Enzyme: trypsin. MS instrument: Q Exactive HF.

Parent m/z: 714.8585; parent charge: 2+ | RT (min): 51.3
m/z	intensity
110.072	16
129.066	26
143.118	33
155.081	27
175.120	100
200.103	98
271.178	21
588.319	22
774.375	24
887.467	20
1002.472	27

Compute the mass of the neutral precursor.
1427.702 Da, which is the difference m/z − 1.00728 multiplied by 2.

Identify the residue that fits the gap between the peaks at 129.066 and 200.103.
A gap of 71.037 fits alanine (A), residue mass 71.037.

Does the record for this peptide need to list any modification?
Modifications to report: none.

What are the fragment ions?
y1 +R 175.120
y5 588.319
y7 +AD 774.375
y8 +L 887.467
y9 +D 1002.472
b2 +AG 129.066
b3 +A 200.103

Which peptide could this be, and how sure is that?
AGAVQDLADQGIDR, probability 99%